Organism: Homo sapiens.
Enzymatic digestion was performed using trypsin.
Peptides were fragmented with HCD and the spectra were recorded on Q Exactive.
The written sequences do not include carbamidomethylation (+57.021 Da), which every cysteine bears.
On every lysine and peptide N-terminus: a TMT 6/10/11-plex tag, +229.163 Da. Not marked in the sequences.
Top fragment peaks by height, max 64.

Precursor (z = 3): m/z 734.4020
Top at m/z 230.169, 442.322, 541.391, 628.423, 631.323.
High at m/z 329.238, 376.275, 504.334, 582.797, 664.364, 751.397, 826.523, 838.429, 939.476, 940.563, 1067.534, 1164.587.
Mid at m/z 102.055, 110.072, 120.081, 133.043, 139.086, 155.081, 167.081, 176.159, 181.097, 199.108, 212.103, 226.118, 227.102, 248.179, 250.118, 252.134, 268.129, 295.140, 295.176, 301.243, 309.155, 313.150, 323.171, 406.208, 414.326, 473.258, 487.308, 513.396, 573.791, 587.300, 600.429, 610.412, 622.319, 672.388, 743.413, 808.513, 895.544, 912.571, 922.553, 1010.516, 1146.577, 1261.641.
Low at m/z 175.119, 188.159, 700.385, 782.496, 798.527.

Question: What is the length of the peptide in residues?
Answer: The peptide has 17 residues.

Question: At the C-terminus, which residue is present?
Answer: The residue is lysine (K).

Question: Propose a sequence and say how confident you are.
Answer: VLVSPTNPPGATSSCQK
Match confidence: confident

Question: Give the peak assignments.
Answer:
- 628.423: b4
- 631.323: y10 2+
- 541.391: b3
- 442.322: b2
- 230.169: cleaved tag
- 1164.587: y9
- 940.563: b7
- 376.275: y1
- 329.238: b1
- 838.429: y5
- 582.797: y9 2+
- 751.397: y4
- 939.476: y6
- 664.364: y3
- 504.334: y2
- 1067.534: y8
- 826.523: b6
- 610.412: b4-H2O
- 155.081: int PG
- 323.171: int PPGA
- 808.513: b6-H2O
- 226.118: int PGA
- 912.571: a7
- 252.134: int PPG
- 309.155: int NPP
- 313.150: int PTN
- 181.097: int PT-H2O
- 301.243: a1
- 295.140: int PTN-H2O
- 587.300: y15 3+
- 513.396: a3
- 1261.641: y10
- 622.319: y10-H2O 2+
- 1010.516: y7
- 199.108: int PT
- 600.429: a4
- 414.326: a2
- 1146.577: y9-H2O
- 573.791: y9-H2O 2+
- 922.553: b7-H2O
- 212.103: int NP
- 133.043: Imm-C(cam)
- 487.308: y2-NH3
- 798.527: a6